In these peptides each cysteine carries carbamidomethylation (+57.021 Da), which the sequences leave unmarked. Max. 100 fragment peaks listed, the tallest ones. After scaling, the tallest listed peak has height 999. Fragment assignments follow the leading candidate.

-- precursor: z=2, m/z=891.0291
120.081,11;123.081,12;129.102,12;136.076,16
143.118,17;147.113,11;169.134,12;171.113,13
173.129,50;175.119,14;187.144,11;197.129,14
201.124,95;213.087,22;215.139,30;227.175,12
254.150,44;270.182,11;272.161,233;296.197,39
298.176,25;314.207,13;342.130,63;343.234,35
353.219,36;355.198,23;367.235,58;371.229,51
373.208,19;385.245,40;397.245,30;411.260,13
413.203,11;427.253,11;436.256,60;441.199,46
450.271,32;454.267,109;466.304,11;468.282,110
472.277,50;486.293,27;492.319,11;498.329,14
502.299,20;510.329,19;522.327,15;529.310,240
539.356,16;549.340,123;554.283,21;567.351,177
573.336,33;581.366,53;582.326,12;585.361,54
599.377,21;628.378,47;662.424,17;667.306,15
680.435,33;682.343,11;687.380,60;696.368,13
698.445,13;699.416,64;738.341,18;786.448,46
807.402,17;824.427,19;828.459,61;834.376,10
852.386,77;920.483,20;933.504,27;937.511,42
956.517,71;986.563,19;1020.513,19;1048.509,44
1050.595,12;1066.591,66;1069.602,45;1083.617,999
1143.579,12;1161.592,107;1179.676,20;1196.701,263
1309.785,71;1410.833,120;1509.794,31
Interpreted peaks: y1 +K = 147.113; y4 +NQI = 502.299; y5 +A = 573.336; y6 +N = 687.380; y7 +V = 786.448; y8²⁺ +I = 450.271; y9 +S = 986.563; y10 +P = 1083.617; y11 +I = 1196.701; y12 +I = 1309.785; y13 +T = 1410.833; b2 +TV = 201.124; b3 +A = 272.161; b4 +V = 371.229; b5 +T = 472.277; b6 +I = 585.361; b7 +I = 698.445; y1-H2O = 129.102; y10-NH3 = 1066.591; y11-NH3 = 1179.676; b3-H2O = 254.150; b4-H2O = 353.219; b5-H2O = 454.267; b6-H2O = 567.351; b7-H2O = 680.435; a2 = 173.129; a4 = 343.234; internal-VA-CO = 143.118; internal-VA = 171.113; internal-TI-CO = 187.144; internal-TI-H2O = 197.129; internal-TI = 215.139; internal-II = 227.175; internal-VAV = 270.182; internal-VTI-H2O = 296.197; internal-IPS = 298.176; internal-VTI = 314.207; internal-AVTI = 385.245; internal-PSIV = 397.245; internal-IIPS = 411.260; internal-PSIVNA = 582.326
Sequences that fit:
1) TVAVTIIPSIVNANQIK: 99%
PTMs: none
Calculated monoisotopic mass: 1780.0458 Da
Backbone bonds with an ion: 13 of 16
Source protein: Copper-transporting ATPase 1 (ATP7A, Q04656)
Organism: Homo sapiens
Precursor neutral mass: 1780.044 Da
Order taken from the database: T1-V2, N14-I16

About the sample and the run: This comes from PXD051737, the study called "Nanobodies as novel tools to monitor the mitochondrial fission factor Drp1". In terms of species, the sample is from Homo sapiens. Sample conditions: strain: HEK293; material: cell lysate pull-down (bound fraction); extract: nanotrap immunoprecipitation. Proteins were subjected to digestion with trypsin. Source instrument: Q Exactive HF. Fragments with a clear isotope pattern were recalculated as singly charged ions.